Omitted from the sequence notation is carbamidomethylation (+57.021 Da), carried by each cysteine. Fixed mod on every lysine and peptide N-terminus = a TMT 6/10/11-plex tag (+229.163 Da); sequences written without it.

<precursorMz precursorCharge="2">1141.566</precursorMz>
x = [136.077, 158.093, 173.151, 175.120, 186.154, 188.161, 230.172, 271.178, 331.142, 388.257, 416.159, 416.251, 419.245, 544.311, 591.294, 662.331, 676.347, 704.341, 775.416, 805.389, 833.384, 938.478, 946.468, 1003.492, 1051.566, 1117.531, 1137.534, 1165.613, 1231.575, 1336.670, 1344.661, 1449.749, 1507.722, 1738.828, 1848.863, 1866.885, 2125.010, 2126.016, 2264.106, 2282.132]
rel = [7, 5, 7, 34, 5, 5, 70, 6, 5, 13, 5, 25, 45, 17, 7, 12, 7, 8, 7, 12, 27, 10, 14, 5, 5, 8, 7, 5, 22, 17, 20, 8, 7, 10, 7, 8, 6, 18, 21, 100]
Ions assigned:
m/z 175.120: y1+ +R
m/z 419.245: y3+ +ML
m/z 591.294: y5+ +GD
m/z 662.331: y6+ +A
m/z 775.416: y7+ +I
m/z 938.478: y8+ +Y
m/z 1051.566: y9+ +L
m/z 1165.613: y10+ +N
m/z 1336.670: y12+ +GN
m/z 1449.749: y13+ +L
m/z 1738.828: y15+ +CE
m/z 1866.885: y16+ +Q
m/z 416.251: b1+ +W
m/z 544.311: b2+ +Q
m/z 704.341: b3+ +C
m/z 833.384: b4+ +E
m/z 946.468: b5+ +L
m/z 1003.492: b6+ +G
m/z 1117.531: b7+ +N
m/z 1231.575: b8+ +N
m/z 1344.661: b9+ +L
m/z 1507.722: b10+ +Y
m/z 158.093: y1-NH3+
m/z 271.178: y2-NH3+
m/z 1848.863: y16-H2O+
m/z 388.257: a1+
m/z 676.347: a3+
m/z 805.389: a4+
m/z 2282.132: precursor+
m/z 136.077: immonium Y
m/z 230.172: whole tag
Likeliest peptide: WQCELGNNLYIAGDMLR
Probability: 99%
Modified residues: only the fixed ones; Molecular formula: C97[13C]4H157N26[15N]O29S2; Backbone bonds with an ion: 14 of 16; Organism: Cupriavidus necator; Measured neutral mass: 2281.117 Da

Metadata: Sampled organism(s): Cupriavidus necator H16. Cleavage enzyme: trypsin. The peptides were measured on Q Exactive. Charge deconvolution was applied to those fragments whose charge was readable.